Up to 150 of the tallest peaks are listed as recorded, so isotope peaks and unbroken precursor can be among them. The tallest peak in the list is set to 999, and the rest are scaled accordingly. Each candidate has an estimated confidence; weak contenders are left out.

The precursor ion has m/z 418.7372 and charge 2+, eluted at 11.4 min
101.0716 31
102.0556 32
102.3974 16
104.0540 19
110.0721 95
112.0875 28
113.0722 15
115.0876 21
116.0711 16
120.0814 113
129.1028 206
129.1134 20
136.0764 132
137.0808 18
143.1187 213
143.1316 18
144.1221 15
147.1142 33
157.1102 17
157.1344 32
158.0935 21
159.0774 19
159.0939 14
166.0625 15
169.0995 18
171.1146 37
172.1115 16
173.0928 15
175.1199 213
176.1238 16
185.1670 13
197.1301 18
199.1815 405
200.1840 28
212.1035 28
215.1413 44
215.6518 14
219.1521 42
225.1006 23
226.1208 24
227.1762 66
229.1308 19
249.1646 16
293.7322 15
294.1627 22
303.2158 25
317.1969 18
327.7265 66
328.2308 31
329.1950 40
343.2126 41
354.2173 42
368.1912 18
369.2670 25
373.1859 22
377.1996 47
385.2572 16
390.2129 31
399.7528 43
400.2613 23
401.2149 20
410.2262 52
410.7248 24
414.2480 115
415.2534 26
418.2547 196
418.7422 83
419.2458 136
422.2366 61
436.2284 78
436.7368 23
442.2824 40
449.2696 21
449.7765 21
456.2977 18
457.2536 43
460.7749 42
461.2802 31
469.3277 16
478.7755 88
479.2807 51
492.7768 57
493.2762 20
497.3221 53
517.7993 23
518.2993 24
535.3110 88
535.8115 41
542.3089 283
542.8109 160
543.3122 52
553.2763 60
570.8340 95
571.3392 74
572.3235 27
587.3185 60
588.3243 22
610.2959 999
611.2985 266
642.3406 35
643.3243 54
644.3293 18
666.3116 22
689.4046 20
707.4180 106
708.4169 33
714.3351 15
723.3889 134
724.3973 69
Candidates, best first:
1) LIGYSQR | confident
Modified residues: none | Share of listed intensity explained: 39% | Backbone bonds with an ion: 5 of 6 | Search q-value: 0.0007 | From protein: Aminotransferase class IV (DEACI_1826, A0A8S0VWS3) | Location: 110-116 | Organism: Acididesulfobacillus acetoxydans | Precursor neutral mass: 835.460 Da | Residues the ladder does not order: S5-Q6
Matched peaks: y1 = 175.1199, y3 = 390.2129, y4 = 553.2763, y5 = 610.2959, y6 = 723.3889, b2 = 227.1762, y1-H2O = 157.1102, y1-NH3 = 158.0935, y3-NH3 = 373.1859, a2 = 199.1815, p-NH3^2 = 410.2262, Q immonium = 101.0716, R-NH3 immonium = 112.0875, R immonium = 129.1134, Y immonium = 136.0764, Y immonium 13C = 137.0808, y1 13C = 176.1238, a2 13C = 200.1840, p-NH3^2 13C = 410.7248, y5 13C = 611.2985, y6 13C = 724.3973
Further peaks fit a co-eluting peptide: RVIQLGENPAR/3 at m/z 418.24, with y3 = 343.2126, y4 = 457.2536, b4 = 497.3221, y6 = 643.3243

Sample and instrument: Organism(s): Acididesulfobacillus acetoxydans. The sample: strain: DSM 29876; material: cells; medium: anoxic basal medium with glycerol and yeast extract; time: mid-exponential phase; treatment: nitrate as electron acceptor (20 mM nitrate). Protease used: trypsin. MS2 spectra: HCD, acquired on Orbitrap Exploris 480.